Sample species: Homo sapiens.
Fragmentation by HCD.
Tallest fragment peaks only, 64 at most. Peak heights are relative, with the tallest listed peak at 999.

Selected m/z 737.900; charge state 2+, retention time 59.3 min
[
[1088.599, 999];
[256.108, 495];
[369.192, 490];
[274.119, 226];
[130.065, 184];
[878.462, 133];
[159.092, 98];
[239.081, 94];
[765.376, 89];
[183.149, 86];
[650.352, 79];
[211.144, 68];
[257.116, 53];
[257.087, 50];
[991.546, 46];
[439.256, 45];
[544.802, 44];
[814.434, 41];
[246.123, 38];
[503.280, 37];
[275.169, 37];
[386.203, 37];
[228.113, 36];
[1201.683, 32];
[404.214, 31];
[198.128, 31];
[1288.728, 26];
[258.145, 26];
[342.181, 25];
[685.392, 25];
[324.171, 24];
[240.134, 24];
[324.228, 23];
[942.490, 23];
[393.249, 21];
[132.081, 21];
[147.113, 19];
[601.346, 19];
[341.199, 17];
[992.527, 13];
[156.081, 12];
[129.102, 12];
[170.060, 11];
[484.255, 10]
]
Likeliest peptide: WSIPILDFVEQK, 99%
Modifications: none
Source protein: Cilia- and flagella-associated protein 36 (CFAP36, Q96G28)
Residues: 25-36
Residues the ladder does not order: W1-S2
Assignments: y1 +K (147.113), y2 +Q (275.169), y3 +E (404.214), y4 +V (503.280), y5 +F (650.352), y6 +D (765.376), y7 +L (878.462), y8 +I (991.546), y9 +P (1088.599), y9++ (544.802), y10 +I (1201.683), y10++ (601.346), b2 +WS (274.119), b4 +IP (484.255), y1-H2O (129.102), y2-NH3 (258.145), y3-H2O (386.203), b2-H2O (256.108), b3-H2O (369.192), a2 (246.123), IP-CO internal (183.149), IP internal (211.144), IPI internal (324.228), PILD internal (439.256), PILDFV internal (685.392), imm(W) (159.092)